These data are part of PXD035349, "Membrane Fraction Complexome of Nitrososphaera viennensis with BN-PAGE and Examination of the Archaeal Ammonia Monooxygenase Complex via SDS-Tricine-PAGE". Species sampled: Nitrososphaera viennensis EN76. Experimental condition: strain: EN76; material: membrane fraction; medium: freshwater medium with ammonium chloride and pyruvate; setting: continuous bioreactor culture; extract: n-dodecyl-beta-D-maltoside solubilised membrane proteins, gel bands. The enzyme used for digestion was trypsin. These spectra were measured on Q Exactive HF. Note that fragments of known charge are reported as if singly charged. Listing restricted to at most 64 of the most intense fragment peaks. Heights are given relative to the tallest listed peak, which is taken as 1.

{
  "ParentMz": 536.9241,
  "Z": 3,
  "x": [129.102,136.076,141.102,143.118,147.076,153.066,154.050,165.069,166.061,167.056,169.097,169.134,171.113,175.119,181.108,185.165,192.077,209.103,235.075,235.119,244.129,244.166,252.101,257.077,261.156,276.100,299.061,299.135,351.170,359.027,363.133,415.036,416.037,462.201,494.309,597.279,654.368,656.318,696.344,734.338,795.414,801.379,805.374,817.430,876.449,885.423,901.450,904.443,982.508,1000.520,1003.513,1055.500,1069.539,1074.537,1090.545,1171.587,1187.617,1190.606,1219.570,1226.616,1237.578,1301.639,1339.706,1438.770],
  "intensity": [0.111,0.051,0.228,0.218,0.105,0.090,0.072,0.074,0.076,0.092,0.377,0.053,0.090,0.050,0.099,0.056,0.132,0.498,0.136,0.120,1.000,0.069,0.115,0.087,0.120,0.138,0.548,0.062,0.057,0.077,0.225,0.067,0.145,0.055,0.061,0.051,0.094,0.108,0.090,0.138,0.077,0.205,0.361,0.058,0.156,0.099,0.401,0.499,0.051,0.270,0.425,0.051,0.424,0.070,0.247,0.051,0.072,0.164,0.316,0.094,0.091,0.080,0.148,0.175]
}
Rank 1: AHPHTW[Trp->Kynurenin]AVVSM[Oxidation]QPAG (high, 85%)
Chemical formula: C70H105N21O21S
Monoisotopic mass: 1607.7515 Da
Backbone bonds with an ion: 9 of 14
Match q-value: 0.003
From protein: Putative sensor protein (NVIE_001950, A0A060HFL5)
Residues: 265-279
Fragment ions: 147.076 -> y2 | 244.129 -> y3 | 209.103 -> b2 | 734.338 -> b6 | 805.374 -> b7 | 904.443 -> b8 | 1003.513 -> b9 | 1090.545 -> b10 | 1237.578 -> b11 | 1219.570 -> b11-H2O | 1301.639 -> b12-CH4SO | 181.108 -> a2 | 876.449 -> a8 | 363.133 -> internal-SM[Oxidation]Q | 462.201 -> internal-VSM[Oxidation]Q | 597.279 -> internal-PHTW[Trp->Kynurenin]A | 696.344 -> internal-PHTW[Trp->Kynurenin]AV